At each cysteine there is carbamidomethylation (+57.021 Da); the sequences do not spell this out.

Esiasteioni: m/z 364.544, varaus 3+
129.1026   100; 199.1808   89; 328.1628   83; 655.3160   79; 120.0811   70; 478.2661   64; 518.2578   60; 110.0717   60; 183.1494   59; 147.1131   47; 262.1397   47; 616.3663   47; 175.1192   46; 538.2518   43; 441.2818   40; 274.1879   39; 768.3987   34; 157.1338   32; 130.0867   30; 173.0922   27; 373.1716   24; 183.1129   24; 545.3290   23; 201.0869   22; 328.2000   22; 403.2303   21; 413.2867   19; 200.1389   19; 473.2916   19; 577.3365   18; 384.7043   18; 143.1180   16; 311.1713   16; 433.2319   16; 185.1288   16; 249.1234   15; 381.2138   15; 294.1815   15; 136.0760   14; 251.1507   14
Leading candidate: KAQILFEDK
P(correct): 90%
PTMs: none
Theoretical neutral mass: 1090.6023 Da
Intensity explained: 34%
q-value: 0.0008
Neutral mass: 1090.610 Da
Assigned peaks: 147.1131 y1 | 262.1397 y2 | 538.2518 y4 | 200.1389 b2 | 328.2000 b3 | 441.2818 b4 | 129.1026 y1-H2O | 130.0867 y1-NH3 | 373.1716 y3-H2O | 183.1129 b2-NH3 | 311.1713 b3-NH3 | 413.2867 a4 | 120.0811 Imm-F

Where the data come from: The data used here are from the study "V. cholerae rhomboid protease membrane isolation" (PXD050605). Sample from Vibrio cholerae O1 biovar El Tor str. N16961. The sample: strain: N16961; material: membrane fraction; fraction: gel band 10. Digestion protease: trypsin. The mass spectrometer used for acquisition was Orbitrap Fusion Lumos.